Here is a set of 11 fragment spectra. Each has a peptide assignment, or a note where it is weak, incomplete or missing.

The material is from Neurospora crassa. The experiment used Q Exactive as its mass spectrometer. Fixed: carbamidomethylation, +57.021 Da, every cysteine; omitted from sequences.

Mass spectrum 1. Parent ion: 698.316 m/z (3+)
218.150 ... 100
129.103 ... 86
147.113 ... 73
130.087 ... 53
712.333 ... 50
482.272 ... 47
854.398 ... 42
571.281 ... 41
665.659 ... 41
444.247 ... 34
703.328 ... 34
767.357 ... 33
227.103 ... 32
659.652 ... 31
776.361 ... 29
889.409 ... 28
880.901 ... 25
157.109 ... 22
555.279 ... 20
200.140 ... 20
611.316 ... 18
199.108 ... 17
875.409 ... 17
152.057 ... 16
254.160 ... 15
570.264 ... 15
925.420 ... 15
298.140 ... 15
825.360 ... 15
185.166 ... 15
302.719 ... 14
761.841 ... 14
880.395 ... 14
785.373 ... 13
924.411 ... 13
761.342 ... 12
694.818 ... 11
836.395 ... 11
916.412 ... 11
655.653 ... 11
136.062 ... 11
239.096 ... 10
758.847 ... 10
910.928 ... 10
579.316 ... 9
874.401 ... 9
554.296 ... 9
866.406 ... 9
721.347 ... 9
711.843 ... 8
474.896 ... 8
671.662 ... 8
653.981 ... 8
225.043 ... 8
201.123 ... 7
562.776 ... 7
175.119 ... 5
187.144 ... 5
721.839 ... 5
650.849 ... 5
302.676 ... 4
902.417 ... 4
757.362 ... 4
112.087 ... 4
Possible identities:
1. RPLDESSS(+79.97)PSRNDQPEAK | 85%
2. RPLDES(+79.97)SSPSRNDQPEAK | 5%
3. RPLDESS(+79.97)SPSRNDQPEAK | 5%
Explained peaks for the first candidate: 112.087 is imm(R-NH3), 129.103 is y1-H2O, 130.087 is y1-NH3, 147.113 is y1, 175.119 is b3-H2O++, 199.108 is PE-CO internal, 200.140 is y2-H2O, 201.123 is y2-NH3, 218.150 is y2, 227.103 is PE internal, 254.160 is b2, 298.140 is PEA internal, 444.247 is y4, 482.272 is b4, 554.296 is y5-H2O, 555.279 is y5-NH3, 562.776 is y10-NH3++, 570.264 is PSRND internal, 571.281 is y10++, 611.316 is b5, 665.659 is parent-H3PO4+++, 712.333 is b13-H3PO4++, 757.362 is y14-H3PO4++, 767.357 is b7-H2O, 776.361 is b14-H3PO4++, 785.373 is b7, 825.360 is b14++, 854.398 is b8-H3PO4, 889.409 is b16-H3PO4++

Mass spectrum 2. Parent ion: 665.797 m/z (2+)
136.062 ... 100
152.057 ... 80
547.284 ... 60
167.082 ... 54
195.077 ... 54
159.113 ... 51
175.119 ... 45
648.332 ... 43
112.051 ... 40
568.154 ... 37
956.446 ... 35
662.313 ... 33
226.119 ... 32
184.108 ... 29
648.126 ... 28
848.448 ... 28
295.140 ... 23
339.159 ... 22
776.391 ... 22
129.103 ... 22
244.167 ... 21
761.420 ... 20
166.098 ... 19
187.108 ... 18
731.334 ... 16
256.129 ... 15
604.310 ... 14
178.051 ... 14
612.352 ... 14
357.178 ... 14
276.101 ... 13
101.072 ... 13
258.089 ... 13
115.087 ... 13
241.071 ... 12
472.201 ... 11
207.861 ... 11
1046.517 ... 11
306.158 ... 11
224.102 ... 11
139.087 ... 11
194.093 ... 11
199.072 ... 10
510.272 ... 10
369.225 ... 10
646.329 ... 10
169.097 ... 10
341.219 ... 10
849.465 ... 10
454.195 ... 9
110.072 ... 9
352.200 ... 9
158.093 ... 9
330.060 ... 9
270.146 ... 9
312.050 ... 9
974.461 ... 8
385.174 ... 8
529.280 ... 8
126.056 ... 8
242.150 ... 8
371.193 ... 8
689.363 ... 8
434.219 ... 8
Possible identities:
1. SVS(+79.97)ESITPSTSR | 95%
Explained peaks: 158.093 is y1-NH3, 159.113 is a2, 169.097 is b2-H2O, 175.119 is y1, 187.108 is b2, 256.129 is b3-H3PO4, 385.174 is b4-H3PO4, 472.201 is b5-H3PO4, 547.284 is y5, 648.332 is y6, 761.420 is y7, 848.448 is y8, 849.465 is y8 isotope, 1046.517 is y10-H3PO4

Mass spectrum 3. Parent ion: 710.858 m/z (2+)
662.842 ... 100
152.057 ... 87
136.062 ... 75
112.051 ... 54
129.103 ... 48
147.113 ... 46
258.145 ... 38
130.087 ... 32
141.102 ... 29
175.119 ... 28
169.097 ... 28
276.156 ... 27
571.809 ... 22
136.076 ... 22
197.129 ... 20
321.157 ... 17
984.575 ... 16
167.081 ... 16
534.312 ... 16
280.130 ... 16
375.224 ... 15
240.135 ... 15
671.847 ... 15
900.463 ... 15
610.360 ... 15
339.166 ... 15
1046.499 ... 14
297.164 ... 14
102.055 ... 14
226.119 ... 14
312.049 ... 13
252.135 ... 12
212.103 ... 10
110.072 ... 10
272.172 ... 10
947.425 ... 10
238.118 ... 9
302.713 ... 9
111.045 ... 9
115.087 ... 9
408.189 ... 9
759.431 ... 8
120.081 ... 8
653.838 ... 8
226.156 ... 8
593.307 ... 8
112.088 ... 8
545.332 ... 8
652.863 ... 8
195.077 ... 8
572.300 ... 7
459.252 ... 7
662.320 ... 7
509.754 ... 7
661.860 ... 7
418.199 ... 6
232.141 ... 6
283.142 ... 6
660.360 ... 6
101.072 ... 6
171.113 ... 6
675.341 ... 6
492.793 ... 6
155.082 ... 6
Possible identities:
1. APST(+79.97)PKVDAVVEK | 90%
2. APS(+79.97)TPKVDAVVEK | 5%
Explained peaks for the first candidate: 102.055 is imm(E), 129.103 is y1-H2O, 130.087 is y1-NH3, 141.102 is a2, 147.113 is y1, 169.097 is b2, 238.118 is b3-H2O, 258.145 is y2-H2O, 276.156 is y2, 339.166 is b4-H3PO4, 375.224 is y3, 492.793 is y9++, 534.312 is y10-H3PO4++, 545.332 is y5, 610.360 is PKVDAV internal, 660.360 is y6, 675.341 is y12++, 759.431 is y7, 947.425 is b9, 984.575 is y9, 1046.499 is b10

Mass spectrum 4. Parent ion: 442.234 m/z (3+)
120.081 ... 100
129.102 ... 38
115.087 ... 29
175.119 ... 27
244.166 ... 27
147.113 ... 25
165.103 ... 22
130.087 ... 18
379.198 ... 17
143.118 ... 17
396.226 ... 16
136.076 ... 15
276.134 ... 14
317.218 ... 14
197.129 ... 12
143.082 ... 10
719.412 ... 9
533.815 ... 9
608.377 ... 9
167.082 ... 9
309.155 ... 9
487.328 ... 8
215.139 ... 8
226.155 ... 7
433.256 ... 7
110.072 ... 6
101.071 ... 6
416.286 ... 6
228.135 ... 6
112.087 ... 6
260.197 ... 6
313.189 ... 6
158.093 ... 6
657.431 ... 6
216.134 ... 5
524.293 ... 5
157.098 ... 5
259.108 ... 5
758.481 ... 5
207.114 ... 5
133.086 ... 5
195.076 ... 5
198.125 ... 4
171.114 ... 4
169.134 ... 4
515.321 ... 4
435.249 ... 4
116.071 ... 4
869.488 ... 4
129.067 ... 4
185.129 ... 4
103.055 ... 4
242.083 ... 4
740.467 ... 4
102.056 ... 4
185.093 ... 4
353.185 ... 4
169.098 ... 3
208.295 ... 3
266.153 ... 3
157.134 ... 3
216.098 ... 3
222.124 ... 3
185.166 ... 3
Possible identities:
1. AAES(+79.97)KTGLAVGLK | 95%
Explained peaks: 102.056 is imm(E), 115.087 is a2, 129.102 is y1-H2O, 130.087 is y1-NH3, 143.082 is b2, 147.113 is y1, 228.135 is AVG internal, 244.166 is y5++, 260.197 is y2, 317.218 is y3, 416.286 is y4, 487.328 is y5, 657.431 is y7, 740.467 is y8-H2O, 758.481 is y8

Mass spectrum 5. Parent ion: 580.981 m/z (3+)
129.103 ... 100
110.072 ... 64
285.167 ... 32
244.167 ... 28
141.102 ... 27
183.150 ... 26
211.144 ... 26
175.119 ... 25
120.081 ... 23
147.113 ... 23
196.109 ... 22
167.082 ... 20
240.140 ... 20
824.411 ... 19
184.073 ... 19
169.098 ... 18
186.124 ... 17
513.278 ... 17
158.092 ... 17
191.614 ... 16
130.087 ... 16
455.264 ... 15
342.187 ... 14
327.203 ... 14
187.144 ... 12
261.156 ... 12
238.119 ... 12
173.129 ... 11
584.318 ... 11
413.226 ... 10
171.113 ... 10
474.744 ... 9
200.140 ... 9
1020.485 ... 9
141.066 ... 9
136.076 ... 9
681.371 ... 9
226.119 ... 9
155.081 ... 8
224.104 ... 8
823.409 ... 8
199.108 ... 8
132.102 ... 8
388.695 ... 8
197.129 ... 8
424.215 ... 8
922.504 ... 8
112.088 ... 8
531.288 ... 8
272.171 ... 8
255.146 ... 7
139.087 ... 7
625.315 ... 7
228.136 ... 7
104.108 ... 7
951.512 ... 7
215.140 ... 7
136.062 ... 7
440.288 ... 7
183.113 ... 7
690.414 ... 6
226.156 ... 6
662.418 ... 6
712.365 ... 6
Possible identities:
1. LPAPTKIPIS(+79.97)PNSPTK | 50%
2. LPAPTKIPISPNS(+79.97)PTK | 35%
3. LPAPTKIPISPNSPT(+79.97)K | 5%
Explained peaks for the first candidate: 129.103 is y1-H2O, 130.087 is y1-NH3, 147.113 is y1, 183.150 is a2, 211.144 is b2, 327.203 is y3-H2O, 413.226 is y8-H3PO4++, 625.315 is y6-H2O, 681.371 is y13-H3PO4++, 712.365 is y7-H3PO4, 922.504 is y9-H3PO4, 1020.485 is y9

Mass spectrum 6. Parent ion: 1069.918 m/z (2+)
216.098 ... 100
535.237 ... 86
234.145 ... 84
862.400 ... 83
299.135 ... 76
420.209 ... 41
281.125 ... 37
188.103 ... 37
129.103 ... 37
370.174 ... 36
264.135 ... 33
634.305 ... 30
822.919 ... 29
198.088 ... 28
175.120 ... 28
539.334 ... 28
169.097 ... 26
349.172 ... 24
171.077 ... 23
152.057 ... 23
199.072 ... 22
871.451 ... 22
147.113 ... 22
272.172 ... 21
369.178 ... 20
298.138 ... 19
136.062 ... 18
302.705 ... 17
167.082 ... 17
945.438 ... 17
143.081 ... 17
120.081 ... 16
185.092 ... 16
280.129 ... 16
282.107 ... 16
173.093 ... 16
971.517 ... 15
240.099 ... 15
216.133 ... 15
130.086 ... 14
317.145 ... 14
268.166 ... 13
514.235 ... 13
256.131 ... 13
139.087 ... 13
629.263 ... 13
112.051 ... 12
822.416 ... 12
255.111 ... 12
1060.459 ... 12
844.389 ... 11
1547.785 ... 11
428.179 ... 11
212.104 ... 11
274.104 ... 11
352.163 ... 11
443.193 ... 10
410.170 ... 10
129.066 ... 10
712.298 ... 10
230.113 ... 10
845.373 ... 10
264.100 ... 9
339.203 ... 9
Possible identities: none found

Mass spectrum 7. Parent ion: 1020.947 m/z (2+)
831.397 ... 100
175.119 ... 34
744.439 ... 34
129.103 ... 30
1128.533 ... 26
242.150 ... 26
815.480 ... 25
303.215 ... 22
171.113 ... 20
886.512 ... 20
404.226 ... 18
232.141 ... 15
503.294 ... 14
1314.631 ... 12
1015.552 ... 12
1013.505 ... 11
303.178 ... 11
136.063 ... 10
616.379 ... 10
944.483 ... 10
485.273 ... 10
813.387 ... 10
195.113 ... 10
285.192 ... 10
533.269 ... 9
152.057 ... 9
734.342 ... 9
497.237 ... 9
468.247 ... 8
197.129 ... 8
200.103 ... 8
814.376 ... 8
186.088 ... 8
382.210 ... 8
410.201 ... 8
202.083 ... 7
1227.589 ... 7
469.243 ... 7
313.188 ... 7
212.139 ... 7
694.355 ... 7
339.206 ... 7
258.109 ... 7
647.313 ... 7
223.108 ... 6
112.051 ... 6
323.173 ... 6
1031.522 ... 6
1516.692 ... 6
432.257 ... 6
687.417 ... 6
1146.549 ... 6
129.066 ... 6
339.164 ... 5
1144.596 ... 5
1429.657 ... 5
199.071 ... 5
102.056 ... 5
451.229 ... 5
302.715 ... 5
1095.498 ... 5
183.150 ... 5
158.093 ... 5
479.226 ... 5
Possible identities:
1. LGAANSDSVDS(+79.97)LPSNETAGR | 70%
2. LGAANSDS(+79.97)VDSLPSNETAGR | 25%
Explained peaks for the first candidate: 102.056 is imm(E), 129.066 is GA internal, 158.093 is y1-NH3, 171.113 is b2, 175.119 is y1, 186.088 is AN internal, 200.103 is GAA internal, 202.083 is NS internal, 232.141 is y2, 242.150 is b3, 285.192 is a4, 303.178 is y3, 313.188 is b4, 404.226 is y4, 410.201 is b5-NH3, 497.237 is b6-NH3, 533.269 is y5, 647.313 is y6, 734.342 is y7, 813.387 is y8-H2O, 814.376 is y8-NH3, 831.397 is y8, 944.483 is y9, 1013.505 is y10-H3PO4, 1128.533 is y11-H3PO4, 1227.589 is y12-H3PO4, 1314.631 is y13-H3PO4, 1429.657 is y14-H3PO4, 1516.692 is y15-H3PO4

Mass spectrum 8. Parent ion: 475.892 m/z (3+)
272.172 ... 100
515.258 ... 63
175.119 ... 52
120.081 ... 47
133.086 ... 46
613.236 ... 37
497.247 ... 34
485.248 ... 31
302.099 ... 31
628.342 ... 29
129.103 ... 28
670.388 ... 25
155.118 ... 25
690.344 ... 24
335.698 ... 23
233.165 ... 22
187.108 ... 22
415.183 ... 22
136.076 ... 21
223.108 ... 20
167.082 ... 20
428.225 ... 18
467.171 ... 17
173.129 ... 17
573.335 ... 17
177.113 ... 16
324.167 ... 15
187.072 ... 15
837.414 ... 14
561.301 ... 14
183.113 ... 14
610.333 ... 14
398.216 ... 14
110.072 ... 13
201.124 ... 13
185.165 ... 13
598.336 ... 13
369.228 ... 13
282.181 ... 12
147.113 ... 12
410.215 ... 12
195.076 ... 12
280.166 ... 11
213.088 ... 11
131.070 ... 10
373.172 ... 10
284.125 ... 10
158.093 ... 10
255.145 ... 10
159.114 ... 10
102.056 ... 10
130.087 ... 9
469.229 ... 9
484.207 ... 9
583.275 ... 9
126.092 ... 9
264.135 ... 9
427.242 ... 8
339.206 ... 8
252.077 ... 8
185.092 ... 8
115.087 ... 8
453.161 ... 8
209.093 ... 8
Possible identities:
1. IGEDVSVISSS(+79.97)PR | 85%
2. IGEDVSVISS(+79.97)SPR | 10%
Explained peaks for the first candidate: 102.056 is imm(E), 158.093 is y1-NH3, 175.119 is y1, 255.145 is y2-NH3, 272.172 is y2, 302.099 is GED internal, 415.183 is b4, 428.225 is y4-H3PO4, 497.247 is y9-H2O++, 515.258 is y5-H3PO4, 583.275 is b6-H2O, 613.236 is y5, 628.342 is y6-H3PO4

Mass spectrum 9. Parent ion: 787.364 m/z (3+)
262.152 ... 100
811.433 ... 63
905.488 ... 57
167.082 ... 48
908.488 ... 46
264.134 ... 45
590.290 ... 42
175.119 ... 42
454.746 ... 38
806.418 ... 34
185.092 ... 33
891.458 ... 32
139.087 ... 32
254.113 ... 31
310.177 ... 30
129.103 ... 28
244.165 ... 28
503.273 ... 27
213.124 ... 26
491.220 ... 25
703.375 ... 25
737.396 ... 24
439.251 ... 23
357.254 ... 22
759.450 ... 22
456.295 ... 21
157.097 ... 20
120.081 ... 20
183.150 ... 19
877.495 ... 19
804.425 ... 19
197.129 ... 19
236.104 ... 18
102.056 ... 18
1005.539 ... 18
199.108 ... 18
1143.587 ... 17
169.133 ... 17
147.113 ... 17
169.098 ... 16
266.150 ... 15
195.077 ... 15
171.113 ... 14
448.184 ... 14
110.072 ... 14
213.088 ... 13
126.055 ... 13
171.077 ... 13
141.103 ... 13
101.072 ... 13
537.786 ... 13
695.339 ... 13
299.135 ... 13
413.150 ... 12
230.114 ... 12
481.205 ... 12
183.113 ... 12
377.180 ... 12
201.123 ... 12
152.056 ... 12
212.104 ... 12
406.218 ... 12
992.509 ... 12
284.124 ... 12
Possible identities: not identified

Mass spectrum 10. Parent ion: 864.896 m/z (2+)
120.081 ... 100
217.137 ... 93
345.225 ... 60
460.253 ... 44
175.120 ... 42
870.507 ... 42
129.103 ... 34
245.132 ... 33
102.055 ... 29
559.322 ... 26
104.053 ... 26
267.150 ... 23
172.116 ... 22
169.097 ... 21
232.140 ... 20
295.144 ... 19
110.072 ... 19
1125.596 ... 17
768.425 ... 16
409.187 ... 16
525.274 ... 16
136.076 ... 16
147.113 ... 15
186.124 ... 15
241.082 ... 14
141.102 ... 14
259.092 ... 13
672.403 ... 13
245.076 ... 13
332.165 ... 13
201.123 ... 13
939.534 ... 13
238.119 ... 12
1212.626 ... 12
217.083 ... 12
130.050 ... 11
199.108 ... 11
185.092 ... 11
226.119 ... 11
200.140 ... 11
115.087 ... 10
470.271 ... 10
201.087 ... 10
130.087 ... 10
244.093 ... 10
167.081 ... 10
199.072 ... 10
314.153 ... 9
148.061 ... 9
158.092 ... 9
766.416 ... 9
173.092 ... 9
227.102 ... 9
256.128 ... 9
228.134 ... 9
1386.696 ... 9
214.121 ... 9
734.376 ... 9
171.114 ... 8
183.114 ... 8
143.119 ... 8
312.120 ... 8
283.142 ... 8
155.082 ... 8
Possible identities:
1. MLSSSGES(+79.97)PTLVDLGR | 99%
Explained peaks: 102.055 is imm(E), 104.053 is imm(M), 143.119 is LG-CO internal, 158.092 is y1-NH3, 171.114 is LG internal, 175.120 is y1, 183.114 is LS-H2O internal, 199.108 is PT internal, 201.123 is LS internal, 217.137 is a2, 232.140 is y2, 245.132 is b2, 314.153 is b3-H2O, 332.165 is b3, 345.225 is y3, 460.253 is y4, 470.271 is y9-H3PO4++, 559.322 is y5, 672.403 is y6, 870.507 is y8, 939.534 is y9-H3PO4, 1125.596 is y11-H3PO4, 1212.626 is y12-H3PO4, 1386.696 is y14-H3PO4

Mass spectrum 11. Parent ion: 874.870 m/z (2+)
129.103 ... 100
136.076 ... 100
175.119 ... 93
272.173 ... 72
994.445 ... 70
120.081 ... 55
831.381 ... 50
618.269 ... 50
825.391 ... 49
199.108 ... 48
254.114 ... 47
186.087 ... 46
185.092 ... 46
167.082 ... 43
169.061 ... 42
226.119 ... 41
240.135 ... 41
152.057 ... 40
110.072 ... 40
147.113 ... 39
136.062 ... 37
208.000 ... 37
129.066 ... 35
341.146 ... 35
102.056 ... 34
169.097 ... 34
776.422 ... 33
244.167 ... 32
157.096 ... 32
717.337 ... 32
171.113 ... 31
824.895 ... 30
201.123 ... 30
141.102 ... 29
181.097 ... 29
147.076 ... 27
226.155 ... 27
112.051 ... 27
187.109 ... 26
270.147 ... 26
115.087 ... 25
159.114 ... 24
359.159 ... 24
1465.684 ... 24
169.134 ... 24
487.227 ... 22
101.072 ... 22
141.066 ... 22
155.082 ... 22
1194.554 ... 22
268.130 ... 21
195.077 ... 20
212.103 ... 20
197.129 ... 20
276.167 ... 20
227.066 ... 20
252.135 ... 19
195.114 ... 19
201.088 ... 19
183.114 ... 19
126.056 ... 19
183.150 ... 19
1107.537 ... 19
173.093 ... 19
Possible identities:
1. GQPSSSLYNVMS(+79.97)NER | 99%
Explained peaks: 101.072 is imm(Q), 102.056 is imm(E), 136.076 is imm(Y), 169.061 is b2-NH3, 175.119 is y1, 186.087 is b2, 359.159 is PSSS internal, 487.227 is y4-H3PO4, 618.269 is y5-H3PO4, 717.337 is y6-H3PO4, 831.381 is y7-H3PO4, 994.445 is y8-H3PO4, 1107.537 is y9-H3PO4, 1194.554 is y10-H3PO4, 1465.684 is y13-H3PO4